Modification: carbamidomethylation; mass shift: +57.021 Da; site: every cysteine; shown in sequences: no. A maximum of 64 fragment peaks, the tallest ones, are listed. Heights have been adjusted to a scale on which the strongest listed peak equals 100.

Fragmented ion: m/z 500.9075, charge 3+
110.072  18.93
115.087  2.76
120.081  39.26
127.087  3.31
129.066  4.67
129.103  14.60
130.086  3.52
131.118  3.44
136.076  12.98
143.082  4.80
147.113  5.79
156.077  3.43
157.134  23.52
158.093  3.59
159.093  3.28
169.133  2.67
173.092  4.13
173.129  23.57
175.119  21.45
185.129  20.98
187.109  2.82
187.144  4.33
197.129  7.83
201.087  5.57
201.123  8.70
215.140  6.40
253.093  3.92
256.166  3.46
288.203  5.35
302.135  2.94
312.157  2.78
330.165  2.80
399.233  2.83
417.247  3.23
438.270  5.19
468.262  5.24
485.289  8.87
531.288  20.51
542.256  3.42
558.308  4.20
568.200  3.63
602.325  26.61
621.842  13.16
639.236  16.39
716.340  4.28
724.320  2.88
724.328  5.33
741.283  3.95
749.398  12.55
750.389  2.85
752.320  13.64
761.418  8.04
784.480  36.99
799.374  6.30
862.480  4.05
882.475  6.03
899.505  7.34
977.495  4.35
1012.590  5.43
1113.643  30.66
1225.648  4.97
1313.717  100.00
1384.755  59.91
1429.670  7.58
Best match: AGEEHDIFANT[+27.9949]LR
Posterior probability: 0.90
PTMs: formylation on T11 | Molecular formula: C64H97N19O23 | Theoretical neutral mass: 1499.7005 Da | Precursor error: +0.1 ppm | Share of listed intensity explained: 29% | Backbone bonds with an ion: 10 of 12 | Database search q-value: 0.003 | Observed mass: 1499.701 Da | Residues the ladder does not order: E3-H5
Fragment assignments: 175.119: y1, 288.203: y2, 417.247: y3, 531.288: y4, 602.325: y5, 749.398: y6, 862.480: y7, 977.495: y8, 1429.670: y12, 129.066: b2, 639.236: b6, 752.320: b7, 158.093: y1-NH3, 399.233: y3-H2O, 724.328: a7, 110.072: immonium H, 120.081: immonium F

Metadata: Derived from Enterobacter cloacae. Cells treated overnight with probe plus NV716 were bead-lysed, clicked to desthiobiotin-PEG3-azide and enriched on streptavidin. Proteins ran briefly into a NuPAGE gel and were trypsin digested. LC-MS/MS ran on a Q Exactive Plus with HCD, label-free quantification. Recorded for this sample: strain: ATCC 23355; material: cell lysate; extract: streptavidin enrichment of click-labelled proteins. Digested with trypsin. Instrument of acquisition: Q Exactive Plus. These are deconvoluted peaks, so an ion of higher charge, the precursor included, can appear at its 1+ m/z.